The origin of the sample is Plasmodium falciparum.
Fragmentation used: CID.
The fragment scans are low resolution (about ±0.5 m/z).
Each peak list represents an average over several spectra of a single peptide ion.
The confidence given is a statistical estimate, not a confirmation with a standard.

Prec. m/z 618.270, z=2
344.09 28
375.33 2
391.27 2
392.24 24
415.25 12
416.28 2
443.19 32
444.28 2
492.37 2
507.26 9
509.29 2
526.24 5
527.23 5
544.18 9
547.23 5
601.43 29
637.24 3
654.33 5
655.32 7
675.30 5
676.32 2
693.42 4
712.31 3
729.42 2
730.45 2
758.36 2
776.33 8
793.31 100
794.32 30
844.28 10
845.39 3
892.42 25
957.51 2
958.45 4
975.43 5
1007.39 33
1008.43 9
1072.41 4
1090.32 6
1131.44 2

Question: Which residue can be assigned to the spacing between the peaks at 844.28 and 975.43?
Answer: It works out to 131.15, which fits methionine (M) (residue mass 131.04).

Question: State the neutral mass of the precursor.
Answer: Taking the proton mass 1.00728 off the m/z and then multiplying by 2 gives 1234.525 Da.

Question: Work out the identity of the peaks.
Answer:
m/z 344.09: b3
m/z 392.24: y3
m/z 415.25: a4
m/z 443.19: b4
m/z 444.28: b4+i
m/z 507.26: y4
m/z 526.24: b5-H2O
m/z 527.23: b5-NH3
m/z 544.18: b5
m/z 547.23: y5-NH3
m/z 654.33: b6-H2O
m/z 655.32: b6-NH3
m/z 675.30: y6-NH3
m/z 676.32: y6-NH3+i
m/z 712.31: b7-NH3
m/z 729.42: b7
m/z 776.33: y7-NH3
m/z 793.31: y7
m/z 794.32: y7+i
m/z 844.28: b8
m/z 845.39: b8+i
m/z 892.42: y8
m/z 958.45: b9-NH3
m/z 975.43: b9
m/z 1007.39: y9
m/z 1008.43: y9+i
m/z 1072.41: b10-NH3

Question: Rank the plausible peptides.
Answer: NNDVTQGDMNK (prob. 0.99)

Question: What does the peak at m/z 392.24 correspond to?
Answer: m/z 392.24, ion y3, the last 3 residues (MNK), charge 1+.